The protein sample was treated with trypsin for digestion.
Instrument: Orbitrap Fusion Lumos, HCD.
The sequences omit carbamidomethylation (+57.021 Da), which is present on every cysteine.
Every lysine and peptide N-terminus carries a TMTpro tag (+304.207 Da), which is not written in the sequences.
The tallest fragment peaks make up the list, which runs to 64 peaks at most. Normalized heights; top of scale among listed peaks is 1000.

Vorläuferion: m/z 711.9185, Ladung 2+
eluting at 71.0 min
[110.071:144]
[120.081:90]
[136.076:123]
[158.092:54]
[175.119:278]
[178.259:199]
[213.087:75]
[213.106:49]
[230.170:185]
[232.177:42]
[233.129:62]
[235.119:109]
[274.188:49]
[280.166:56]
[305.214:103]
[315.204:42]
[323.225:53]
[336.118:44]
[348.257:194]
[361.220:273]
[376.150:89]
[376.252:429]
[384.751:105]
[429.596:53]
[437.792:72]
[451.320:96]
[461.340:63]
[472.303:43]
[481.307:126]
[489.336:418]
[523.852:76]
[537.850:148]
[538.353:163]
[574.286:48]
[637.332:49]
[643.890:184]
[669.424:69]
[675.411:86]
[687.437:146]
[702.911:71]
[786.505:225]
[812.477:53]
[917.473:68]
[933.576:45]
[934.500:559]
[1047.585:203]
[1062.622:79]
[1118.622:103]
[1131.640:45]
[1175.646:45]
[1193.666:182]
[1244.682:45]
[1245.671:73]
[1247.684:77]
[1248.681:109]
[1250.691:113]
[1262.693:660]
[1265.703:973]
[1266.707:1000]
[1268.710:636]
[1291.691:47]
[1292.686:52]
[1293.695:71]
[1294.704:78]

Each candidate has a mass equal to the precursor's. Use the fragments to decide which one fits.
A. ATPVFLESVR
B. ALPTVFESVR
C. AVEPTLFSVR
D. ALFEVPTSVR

Best fit: B
Matched fragment ions of the b and y series: 7 for A, 12 for B, 6 for C and 9 for D.

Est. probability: 99%
Annotation:
* 175.119 = y1+
* 274.188 = y2+
* 361.220 = y3+
* 637.332 = y5+
* 934.500 = y8+
* 1047.585 = y9+
* 376.252 = b1+
* 489.336 = b2+
* 687.437 = b4+
* 786.505 = b5+
* 933.576 = b6+
* 1062.622 = b7+
* 158.092 = y1-NH3+
* 917.473 = y8-NH3+
* 669.424 = b4-H2O+
* 1131.640 = b8-H2O+
* 348.257 = a1+
* 461.340 = a2+
* 702.911 = precursor-H2O++
* 574.286 = int. PTVFE
* 120.081 = Imm-F
* 305.214 = whole tag